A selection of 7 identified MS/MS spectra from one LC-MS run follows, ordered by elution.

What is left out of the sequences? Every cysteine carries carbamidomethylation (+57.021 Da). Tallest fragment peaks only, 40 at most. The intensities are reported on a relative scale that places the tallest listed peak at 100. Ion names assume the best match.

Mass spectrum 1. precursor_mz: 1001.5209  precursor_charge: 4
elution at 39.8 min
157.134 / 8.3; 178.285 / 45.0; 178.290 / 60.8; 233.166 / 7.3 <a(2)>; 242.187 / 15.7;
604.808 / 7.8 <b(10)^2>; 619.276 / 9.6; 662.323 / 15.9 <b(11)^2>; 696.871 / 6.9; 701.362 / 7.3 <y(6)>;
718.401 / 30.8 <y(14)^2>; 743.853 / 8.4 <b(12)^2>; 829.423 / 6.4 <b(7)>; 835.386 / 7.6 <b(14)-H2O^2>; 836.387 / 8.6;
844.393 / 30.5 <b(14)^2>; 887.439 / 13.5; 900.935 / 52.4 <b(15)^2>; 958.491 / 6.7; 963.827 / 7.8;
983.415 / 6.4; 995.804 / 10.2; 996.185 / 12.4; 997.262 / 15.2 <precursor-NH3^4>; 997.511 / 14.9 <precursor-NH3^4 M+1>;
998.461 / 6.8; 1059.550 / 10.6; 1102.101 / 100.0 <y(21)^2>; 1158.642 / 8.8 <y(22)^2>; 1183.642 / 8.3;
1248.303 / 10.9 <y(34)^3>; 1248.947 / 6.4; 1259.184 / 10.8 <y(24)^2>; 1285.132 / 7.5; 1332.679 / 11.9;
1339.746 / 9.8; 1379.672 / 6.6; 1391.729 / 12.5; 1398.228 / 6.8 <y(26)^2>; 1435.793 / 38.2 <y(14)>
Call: LFNNKPDEHLDYSNIPTVVFSHPPIGTVGLTEPQAR
Probability: 90%
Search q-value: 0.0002

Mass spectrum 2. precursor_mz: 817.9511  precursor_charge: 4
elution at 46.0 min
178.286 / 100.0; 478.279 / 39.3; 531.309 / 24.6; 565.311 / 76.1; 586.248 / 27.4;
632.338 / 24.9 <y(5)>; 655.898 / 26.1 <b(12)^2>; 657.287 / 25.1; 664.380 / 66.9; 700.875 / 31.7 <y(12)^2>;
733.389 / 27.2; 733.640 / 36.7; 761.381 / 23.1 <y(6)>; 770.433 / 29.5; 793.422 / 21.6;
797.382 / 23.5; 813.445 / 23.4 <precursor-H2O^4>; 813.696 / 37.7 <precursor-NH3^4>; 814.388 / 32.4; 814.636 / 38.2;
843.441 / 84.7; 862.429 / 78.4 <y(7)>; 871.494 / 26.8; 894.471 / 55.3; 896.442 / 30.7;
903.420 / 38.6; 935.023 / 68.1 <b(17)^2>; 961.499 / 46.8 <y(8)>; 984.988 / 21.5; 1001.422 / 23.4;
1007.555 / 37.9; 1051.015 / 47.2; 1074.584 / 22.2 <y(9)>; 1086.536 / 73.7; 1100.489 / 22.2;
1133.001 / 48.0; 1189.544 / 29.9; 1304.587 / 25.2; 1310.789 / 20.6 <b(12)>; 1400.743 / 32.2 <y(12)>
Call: KVDIKPFAIQGLPM(ox)SVQPTQLVTETLNER
Probability: 90%
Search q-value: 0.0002

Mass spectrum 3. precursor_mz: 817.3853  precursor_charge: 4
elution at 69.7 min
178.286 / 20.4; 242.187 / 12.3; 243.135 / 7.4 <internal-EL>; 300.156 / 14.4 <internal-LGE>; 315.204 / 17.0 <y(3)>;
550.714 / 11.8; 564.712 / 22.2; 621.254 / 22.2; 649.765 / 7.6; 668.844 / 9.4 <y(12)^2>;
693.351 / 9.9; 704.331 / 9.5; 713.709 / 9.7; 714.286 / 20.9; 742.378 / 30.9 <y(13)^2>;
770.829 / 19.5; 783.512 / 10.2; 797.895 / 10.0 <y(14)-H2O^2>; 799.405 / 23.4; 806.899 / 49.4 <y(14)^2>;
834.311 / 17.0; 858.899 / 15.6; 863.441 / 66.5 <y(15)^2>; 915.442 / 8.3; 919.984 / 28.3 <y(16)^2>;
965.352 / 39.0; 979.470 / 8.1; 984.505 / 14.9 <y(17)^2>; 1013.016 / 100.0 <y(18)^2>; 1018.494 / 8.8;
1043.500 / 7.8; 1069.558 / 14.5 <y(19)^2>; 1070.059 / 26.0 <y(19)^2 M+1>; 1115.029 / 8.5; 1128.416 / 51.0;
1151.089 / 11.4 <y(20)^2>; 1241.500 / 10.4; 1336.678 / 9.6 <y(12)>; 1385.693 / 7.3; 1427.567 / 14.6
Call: CSDHTAFM(ox)YLGELIEFSNTDDLFTKPAK
Probability: 90%
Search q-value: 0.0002

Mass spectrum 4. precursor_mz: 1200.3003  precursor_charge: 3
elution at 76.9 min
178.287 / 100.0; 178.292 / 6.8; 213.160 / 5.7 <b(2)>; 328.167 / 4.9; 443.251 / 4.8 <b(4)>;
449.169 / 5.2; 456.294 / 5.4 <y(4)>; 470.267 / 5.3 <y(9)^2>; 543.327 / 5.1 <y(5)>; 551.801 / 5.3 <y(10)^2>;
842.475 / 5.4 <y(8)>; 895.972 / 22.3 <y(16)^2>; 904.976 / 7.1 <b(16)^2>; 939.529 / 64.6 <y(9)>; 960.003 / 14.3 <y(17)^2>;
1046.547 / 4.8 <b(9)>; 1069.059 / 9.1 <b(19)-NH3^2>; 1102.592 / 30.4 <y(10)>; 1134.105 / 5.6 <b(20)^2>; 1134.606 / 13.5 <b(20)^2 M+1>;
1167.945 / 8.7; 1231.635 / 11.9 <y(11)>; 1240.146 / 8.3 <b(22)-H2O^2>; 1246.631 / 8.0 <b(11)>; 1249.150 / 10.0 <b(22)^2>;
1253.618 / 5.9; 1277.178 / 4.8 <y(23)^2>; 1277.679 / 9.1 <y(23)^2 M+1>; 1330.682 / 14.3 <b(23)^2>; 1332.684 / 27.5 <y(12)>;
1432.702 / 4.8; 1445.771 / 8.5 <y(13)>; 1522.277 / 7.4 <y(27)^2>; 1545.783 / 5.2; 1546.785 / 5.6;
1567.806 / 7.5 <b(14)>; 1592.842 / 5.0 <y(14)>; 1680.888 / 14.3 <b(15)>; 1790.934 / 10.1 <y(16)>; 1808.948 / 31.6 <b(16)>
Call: IVTEIFDEVAEAHLIQPTFITEYPAEVSPLAR
Probability: 99%
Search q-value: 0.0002

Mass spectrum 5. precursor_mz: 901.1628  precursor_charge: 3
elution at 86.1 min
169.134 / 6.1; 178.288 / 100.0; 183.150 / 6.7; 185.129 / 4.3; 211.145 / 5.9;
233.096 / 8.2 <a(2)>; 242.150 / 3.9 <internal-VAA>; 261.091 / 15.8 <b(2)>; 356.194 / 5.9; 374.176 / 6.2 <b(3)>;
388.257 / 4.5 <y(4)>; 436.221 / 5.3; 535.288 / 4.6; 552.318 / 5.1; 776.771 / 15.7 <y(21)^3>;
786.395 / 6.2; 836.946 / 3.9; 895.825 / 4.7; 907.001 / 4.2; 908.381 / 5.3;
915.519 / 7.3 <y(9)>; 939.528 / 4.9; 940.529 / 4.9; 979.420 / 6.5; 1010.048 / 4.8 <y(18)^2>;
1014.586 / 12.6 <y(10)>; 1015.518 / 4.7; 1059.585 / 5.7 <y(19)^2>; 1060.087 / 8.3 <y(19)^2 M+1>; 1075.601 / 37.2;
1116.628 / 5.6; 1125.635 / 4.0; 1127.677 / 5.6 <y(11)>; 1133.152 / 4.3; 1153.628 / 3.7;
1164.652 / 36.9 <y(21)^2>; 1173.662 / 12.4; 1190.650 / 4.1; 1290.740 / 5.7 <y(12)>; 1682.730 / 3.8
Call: EMLPIVDKPM(ox)IQYIVDEIVAAGIK
Probability: 90%
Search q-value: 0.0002

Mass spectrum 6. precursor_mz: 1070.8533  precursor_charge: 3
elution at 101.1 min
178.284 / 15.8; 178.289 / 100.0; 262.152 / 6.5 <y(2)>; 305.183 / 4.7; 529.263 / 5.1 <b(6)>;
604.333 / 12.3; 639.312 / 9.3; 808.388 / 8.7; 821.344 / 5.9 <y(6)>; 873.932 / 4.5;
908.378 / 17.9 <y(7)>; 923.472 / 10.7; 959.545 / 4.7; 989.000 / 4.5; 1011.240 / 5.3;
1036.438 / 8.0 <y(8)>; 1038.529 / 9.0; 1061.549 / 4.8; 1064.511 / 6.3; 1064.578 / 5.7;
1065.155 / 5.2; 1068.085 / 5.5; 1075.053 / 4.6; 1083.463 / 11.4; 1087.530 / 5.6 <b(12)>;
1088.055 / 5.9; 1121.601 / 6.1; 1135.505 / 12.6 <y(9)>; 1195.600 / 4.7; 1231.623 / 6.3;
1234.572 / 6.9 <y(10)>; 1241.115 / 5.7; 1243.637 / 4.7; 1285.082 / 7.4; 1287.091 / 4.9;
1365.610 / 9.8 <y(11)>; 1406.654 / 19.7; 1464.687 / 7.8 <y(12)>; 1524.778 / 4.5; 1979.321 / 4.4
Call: AESGALSTGEAIGTGMSILVMVVQSWEDESR
Probability: 90%
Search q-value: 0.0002

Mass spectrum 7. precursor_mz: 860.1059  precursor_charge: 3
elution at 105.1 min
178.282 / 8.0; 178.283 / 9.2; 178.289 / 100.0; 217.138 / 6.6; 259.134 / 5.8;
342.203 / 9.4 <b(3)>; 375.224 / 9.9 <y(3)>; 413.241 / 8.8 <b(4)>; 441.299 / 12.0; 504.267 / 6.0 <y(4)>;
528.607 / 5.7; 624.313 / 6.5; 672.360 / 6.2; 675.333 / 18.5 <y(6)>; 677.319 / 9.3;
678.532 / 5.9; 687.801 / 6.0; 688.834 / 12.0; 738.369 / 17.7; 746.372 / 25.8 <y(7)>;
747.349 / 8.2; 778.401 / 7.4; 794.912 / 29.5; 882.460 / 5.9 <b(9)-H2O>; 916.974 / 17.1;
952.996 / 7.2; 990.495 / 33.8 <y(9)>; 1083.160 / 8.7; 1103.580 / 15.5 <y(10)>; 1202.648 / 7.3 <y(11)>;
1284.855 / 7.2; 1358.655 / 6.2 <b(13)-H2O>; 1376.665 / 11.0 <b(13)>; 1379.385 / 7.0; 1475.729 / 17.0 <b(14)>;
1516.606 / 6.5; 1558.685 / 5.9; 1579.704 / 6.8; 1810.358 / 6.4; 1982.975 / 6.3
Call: LDIATGETVEFAEVLMIANGEEVK
Probability: 90%
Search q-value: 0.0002

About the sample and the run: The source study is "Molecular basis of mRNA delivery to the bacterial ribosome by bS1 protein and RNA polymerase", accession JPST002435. Sample organism: Escherichia coli. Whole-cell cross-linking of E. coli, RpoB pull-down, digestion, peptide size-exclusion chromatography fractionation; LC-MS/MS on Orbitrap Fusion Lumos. The sample: fraction: peptide SEC fraction 6. Digestion of the proteins employed trypsin. Which instrument and fragmentation? Orbitrap Fusion Lumos and HCD.